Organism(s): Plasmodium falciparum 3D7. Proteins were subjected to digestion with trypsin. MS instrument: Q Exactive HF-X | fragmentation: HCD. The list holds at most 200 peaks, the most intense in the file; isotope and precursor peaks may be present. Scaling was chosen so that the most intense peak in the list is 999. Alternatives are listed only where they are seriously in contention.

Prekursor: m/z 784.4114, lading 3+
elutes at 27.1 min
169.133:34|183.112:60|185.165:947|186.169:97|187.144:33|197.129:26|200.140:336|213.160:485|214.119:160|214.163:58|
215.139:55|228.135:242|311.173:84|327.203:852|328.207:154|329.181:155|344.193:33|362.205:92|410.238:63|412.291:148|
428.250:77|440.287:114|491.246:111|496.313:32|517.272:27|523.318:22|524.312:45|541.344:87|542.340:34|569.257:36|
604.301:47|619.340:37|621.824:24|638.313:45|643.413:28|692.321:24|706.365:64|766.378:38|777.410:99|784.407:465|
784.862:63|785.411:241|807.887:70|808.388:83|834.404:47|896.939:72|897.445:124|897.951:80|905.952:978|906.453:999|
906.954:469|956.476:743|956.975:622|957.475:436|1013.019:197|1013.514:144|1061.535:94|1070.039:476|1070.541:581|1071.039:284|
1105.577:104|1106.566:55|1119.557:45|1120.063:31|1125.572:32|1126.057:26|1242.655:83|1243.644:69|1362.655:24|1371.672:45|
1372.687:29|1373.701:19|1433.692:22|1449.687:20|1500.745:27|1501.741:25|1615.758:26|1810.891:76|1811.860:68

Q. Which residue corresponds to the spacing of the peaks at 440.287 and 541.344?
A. A gap of 101.057 fits threonine (T), residue mass 101.048.

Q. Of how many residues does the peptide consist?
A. The peptide has 21 residues.

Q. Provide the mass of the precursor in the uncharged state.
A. It is 2350.212 Da, since (m/z − 1.00728) × 3 gives that value.

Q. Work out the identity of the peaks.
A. 362.205 [y3], 491.246 [y4], 619.340 [y5], 706.365 [y6], 777.410 [y7], 1105.577 [y10], 1242.655 [y11], 621.824 [y11++], 1371.672 [y12], 1500.745 [y13], 807.887 [y14++], 1810.891 [y16], 905.952 [y16++], 956.476 [y17++], 1013.019 [y18++], 1070.039 [y19++], 1119.557 [y20++], 213.160 [b2], 327.203 [b3], 440.287 [b4], 541.344 [b5], 344.193 [y3-H2O], 896.939 [y16-H2O++], 897.445 [y16-NH3++], 1061.535 [y19-NH3++], 523.318 [b5-H2O], 524.312 [b5-NH3], 185.165 [a2], 412.291 [a4], 784.407 [prec+++], 169.133 [int PV-CO], 187.144 [int IT-CO], 197.129 [int PV], 200.140 [int KA], 214.119 [int VN], 215.139 [int IT], 228.135 [int NI], 311.173 [int PVN], 329.181 [int NIT], 428.250 [int VNIT], 569.257 [int PVNEE], 186.169 [a2 iso1], 214.163 [b2 iso1], 328.207 [b3 iso1], 808.388 [y14++ iso1], 897.951 [y16-NH3++ iso1], 906.453 [y16++ iso1], 906.954 [y16++ iso2], 956.975 [y17++ iso1], 957.475 [y17++ iso2], 1013.514 [y18++ iso1], 1070.541 [y19++ iso1], 1071.039 [y19++ iso2], 1120.063 [y20++ iso1], 1372.687 [y12 iso1], 1373.701 [y12 iso2], 1501.741 [y13 iso1]

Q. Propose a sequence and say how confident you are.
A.
1. IVNITPVNEEHKAEASKEQSK: high, 99%

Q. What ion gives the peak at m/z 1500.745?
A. m/z 1500.745: y13, the last 13 residues (EEHKAEASKEQSK), charge 1+.

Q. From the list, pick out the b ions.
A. b2, b3, b4 and b5.

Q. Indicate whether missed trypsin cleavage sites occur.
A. Missed after K12 and K17; count 2.

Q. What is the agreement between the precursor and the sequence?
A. Calculated m/z 784.4116 implies an error of -0.2 ppm.